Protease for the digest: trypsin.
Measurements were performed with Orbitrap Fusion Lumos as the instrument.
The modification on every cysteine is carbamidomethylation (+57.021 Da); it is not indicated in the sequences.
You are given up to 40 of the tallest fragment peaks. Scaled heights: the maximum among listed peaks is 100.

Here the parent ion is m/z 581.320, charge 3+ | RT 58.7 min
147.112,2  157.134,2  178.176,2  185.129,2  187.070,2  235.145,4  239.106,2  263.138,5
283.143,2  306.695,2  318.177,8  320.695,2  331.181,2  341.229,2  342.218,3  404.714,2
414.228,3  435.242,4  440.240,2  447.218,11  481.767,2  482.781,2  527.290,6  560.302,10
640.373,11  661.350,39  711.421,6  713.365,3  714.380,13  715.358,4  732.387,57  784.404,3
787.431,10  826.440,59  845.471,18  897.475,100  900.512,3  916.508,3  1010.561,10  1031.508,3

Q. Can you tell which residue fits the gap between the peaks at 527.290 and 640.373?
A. The spacing of 113.083 matches leucine or isoleucine (L/I), whose residue mass is 113.084.

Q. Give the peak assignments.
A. y1 +K (147.112), y3 +GN (318.177), y4 +E (447.218), y5 +L (560.302), y6 +T (661.350), y6²⁺ (331.181), y7 +A (732.387), y8 +L (845.471), y9 +A (916.508), b4 (527.290), b5 +L (640.373), b5²⁺ (320.695), b7 +AD (826.440), b8 +A (897.475), b9 +L (1010.561), y7-H2O (714.380), y7-NH3 (715.358), b8-H2O²⁺ (440.240), int LA-CO (157.134), int LA (185.129), int AD (187.070)

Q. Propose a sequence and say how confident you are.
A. {"LRQELADALATLEGNK": "high, 99%"}

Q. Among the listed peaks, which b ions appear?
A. b4, b5, b7, b8 and b9.